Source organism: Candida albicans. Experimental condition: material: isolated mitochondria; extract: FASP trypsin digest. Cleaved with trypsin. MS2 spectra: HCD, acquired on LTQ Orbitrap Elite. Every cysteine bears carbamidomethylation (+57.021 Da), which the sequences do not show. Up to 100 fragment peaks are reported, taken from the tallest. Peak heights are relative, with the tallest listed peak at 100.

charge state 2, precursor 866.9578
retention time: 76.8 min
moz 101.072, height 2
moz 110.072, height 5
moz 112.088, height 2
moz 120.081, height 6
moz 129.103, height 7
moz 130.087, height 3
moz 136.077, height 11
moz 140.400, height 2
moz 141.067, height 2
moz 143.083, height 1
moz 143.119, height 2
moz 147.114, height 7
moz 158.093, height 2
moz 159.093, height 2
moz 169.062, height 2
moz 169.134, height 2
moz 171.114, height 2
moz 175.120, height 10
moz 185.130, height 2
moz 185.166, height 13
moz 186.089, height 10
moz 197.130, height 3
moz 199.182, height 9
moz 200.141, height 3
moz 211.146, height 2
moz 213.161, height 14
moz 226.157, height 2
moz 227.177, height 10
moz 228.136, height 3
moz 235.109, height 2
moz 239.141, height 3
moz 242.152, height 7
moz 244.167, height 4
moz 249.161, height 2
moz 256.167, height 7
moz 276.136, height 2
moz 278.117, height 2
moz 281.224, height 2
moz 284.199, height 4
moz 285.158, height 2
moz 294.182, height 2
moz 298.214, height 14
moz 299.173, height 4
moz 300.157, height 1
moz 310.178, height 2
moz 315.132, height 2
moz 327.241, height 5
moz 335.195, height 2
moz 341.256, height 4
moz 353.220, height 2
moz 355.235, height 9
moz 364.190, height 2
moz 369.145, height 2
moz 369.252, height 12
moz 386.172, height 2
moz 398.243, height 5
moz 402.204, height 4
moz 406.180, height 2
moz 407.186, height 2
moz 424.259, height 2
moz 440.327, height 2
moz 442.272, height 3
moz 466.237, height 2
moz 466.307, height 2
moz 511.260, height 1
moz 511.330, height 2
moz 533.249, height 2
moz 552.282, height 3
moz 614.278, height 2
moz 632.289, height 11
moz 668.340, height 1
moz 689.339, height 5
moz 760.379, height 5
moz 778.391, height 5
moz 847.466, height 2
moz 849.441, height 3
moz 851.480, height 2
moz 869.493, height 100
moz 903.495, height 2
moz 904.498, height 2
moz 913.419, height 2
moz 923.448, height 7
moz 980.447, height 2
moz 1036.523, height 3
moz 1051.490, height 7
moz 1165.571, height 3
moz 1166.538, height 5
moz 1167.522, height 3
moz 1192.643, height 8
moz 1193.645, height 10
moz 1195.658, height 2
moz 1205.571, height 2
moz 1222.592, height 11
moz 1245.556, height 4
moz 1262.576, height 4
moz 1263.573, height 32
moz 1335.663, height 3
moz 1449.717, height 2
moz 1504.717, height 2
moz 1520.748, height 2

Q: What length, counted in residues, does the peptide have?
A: It has 15 residues.

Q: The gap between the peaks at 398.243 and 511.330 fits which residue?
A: Gap of 113.087 observed, consistent with residue mass 113.084 for leucine or isoleucine (L/I).

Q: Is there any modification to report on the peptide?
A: Negative.

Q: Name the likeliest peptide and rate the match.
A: LVANLGEIYAHNQYK 99%

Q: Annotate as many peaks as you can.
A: {"imm(Q)": 101.072, "imm(H)": 110.072, "y1-H2O+": 129.103, "y1-NH3+": 130.087, "imm(Y)": 136.077, "y1+": 147.114, "a2+": 185.166, "b2+": 213.161, "b3+": 284.199, "internal-VAN": 285.158, "internal-ANL": 299.173, "internal-LGE": 300.157, "y2+": 310.178, "b4+": 398.243, "b5+": 511.330, "y4+": 552.282, "y11++": 668.340, "y5+": 689.339, "y6+": 760.379, "y7+": 923.448, "y8+": 1036.523, "y9+": 1165.571, "y10-NH3+": 1205.571, "y10+": 1222.592, "y11+": 1335.663, "y12+": 1449.717, "y13+": 1520.748}

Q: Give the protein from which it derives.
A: Vacuolar protein sorting-associated protein (VPS13, A0A1D8PMH5), residues 1190 to 1204.

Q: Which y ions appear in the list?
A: y1, y2, y4, y5, y6, y7, y8, y9, y10, y11, y12 and y13.

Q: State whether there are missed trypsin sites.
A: No.